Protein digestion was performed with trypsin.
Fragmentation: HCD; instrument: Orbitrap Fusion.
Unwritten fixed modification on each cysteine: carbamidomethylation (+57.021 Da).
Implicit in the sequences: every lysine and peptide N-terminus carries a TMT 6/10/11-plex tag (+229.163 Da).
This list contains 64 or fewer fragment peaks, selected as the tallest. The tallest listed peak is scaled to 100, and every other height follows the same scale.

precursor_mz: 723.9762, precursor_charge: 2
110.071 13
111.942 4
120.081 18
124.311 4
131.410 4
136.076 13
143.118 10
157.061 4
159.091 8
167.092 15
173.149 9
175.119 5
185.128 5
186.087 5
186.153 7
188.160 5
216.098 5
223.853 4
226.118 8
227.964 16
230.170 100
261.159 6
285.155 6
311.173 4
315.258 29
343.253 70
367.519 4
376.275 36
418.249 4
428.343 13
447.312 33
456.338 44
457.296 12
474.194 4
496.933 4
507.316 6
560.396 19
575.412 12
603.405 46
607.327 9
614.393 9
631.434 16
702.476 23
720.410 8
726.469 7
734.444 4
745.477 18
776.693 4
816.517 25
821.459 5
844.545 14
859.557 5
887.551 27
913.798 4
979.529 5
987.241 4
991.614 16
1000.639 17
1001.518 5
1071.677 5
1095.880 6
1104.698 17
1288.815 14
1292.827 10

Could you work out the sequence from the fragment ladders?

At charge 2+, a precursor m/z of 723.9762 gives a neutral mass of 1445.938 Da.

y series, read from the C-terminus, starting from water plus a proton (19.018):
y1 376.275: +357.257 = K(+229.16)
y2 447.312: +71.037 = A
y3 560.396: +113.084 = L/I
y4 631.434: +71.038 = A
y5 745.477: +114.043 = N
y6 844.545: +99.068 = V
y7 991.614: +147.069 = F
y8 1104.698: +113.084 = L/I
Last y -> MH+ (whole peptide): 342.25 = L/I with the terminal +229.16

b series from the N-terminal end, starting value H+ (1.007):
b1 343.253: +342.246 = L/I with the terminal +229.16
b2 456.338: +113.085 = L/I
b3 603.405: +147.067 = F
b4 702.476: +99.071 = V
b5 816.517: +114.041 = N
b6 887.551: +71.034 = A
b7 1000.639: +113.088 = L/I
b8 1071.677: +71.038 = A
Step from the final b ion to the whole peptide (MH+ - H2O): 357.26 = K(+229.16)

Match: LIFVNAIAK, calculated mass 1445.938 Da. These steps cannot tell L from I.

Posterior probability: 0.99
Peak annotations: 376.275 y1, 447.312 y2, 560.396 y3, 631.434 y4, 745.477 y5, 844.545 y6, 991.614 y7, 1104.698 y8, 343.253 b1, 456.338 b2, 603.405 b3, 702.476 b4, 816.517 b5, 887.551 b6, 1000.639 b7, 1071.677 b8, 315.258 a1, 428.343 a2, 575.412 a3, 859.557 a6, 185.128 int AI, 186.087 int NA, 261.159 int IF, 285.155 int VNA, 120.081 immonium F, 230.170 whole tag